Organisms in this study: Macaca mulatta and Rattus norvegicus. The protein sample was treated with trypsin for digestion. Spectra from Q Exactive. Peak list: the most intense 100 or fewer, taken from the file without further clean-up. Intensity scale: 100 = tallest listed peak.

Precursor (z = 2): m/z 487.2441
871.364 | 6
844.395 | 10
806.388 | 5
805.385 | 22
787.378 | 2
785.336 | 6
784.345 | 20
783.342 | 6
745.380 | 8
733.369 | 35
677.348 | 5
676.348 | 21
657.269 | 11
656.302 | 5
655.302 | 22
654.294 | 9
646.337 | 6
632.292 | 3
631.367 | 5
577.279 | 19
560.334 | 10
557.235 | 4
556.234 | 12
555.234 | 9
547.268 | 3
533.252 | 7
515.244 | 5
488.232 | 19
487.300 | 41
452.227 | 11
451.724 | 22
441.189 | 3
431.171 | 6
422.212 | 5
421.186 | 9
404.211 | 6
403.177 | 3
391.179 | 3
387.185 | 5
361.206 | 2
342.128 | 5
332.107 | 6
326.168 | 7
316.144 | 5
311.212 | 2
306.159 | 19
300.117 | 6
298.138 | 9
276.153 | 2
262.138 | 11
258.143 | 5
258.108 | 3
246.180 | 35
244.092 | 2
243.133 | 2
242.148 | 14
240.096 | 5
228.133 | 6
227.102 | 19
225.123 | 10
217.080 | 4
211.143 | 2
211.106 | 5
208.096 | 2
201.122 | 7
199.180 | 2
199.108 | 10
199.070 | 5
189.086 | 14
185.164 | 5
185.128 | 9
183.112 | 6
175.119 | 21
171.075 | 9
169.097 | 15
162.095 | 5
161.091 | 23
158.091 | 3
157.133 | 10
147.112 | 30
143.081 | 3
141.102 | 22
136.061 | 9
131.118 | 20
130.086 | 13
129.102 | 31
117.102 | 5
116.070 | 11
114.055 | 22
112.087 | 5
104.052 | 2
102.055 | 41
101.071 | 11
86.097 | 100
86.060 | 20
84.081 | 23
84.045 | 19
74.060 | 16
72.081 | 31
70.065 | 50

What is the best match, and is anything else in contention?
{"APEVSEDVK": 0.99}

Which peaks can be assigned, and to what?
70.065 = Imm-P; 102.055 = Imm-E; 246.180 = y2; 129.102 = y1-H2O; 72.081 = Imm-V; 147.112 = y1; 84.081 = Imm-K-NH3; 451.724 = y8++; 141.102 = a2; 805.385 = y7; 676.348 = y6; 84.045 = Imm-E-H2O; 577.279 = y5; 169.097 = b2; 130.086 = y1-NH3; 452.227 = y8++ 13C; 657.269 = int PEVSED; 298.138 = b3; 326.168 = int PEV; 332.107 = int SED; 806.388 = y7 13C; 677.348 = y6 13C; 361.206 = y3; 787.378 = y7-H2O